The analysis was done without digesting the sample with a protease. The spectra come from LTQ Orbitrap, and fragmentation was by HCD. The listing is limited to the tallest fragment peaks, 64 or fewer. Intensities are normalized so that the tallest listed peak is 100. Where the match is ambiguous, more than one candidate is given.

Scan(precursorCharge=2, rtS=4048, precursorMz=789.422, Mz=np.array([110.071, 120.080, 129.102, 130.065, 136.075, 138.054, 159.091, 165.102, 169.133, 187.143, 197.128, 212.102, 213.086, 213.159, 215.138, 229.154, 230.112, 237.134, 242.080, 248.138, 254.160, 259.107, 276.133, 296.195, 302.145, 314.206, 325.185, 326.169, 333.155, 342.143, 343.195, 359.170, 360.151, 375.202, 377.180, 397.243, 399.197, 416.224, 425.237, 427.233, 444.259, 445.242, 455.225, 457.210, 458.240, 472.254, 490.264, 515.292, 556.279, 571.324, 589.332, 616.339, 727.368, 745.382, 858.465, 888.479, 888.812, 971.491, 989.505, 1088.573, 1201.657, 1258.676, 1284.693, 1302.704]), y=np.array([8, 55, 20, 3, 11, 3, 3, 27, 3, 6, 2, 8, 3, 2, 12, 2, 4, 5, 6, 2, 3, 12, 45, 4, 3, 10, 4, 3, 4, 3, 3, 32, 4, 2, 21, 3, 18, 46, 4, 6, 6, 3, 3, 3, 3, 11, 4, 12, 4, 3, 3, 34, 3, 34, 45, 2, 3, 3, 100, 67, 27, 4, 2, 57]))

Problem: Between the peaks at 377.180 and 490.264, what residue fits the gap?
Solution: Spacing 113.084 -> leucine or isoleucine (L/I), residue mass 113.084.

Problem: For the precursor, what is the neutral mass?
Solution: M = (m/z − 1.00728) × 2 = 1576.829 Da.

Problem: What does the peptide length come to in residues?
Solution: It has 14 residues.

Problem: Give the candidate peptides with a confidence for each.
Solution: FQTLVMLETVPRSG [0.99]

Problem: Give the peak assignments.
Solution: 120.080 = F immonium | 169.133 = int(VP-CO) | 187.143 = int(TL-CO) | 197.128 = int(VP) | 212.102 = int(QT-H2O) | 213.159 = int(LV) | 215.138 = int(TL) | 230.112 = int(QT) | 248.138 = a2 | 254.160 = int(PR) | 259.107 = b2-NH3 | 276.133 = b2 | 296.195 = int(TLV-H2O) | 302.145 = y3-NH3 | 314.206 = int(TLV) | 325.185 = int(QTL-H2O) | 343.195 = int(QTL) | 359.170 = b3-H2O | 360.151 = b3-NH3 | 377.180 = b3 | 399.197 = y4-NH3 | 416.224 = y4 | 472.254 = b4-H2O | 490.264 = b4 | 515.292 = y5 | 571.324 = b5-H2O | 589.332 = b5 | 616.339 = y6 | 727.368 = y7-H2O | 745.382 = y7 | 858.465 = y8 | 971.491 = y9-H2O | 989.505 = y9 | 1088.573 = y10 | 1201.657 = y11 | 1284.693 = y12-H2O | 1302.704 = y12

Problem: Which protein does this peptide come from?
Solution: HLA class II histocompatibility antigen, DRB1 beta chain (HLA-DRB1, P01911), residues 184 to 197; the same sequence is also encoded elsewhere (other genes: 3).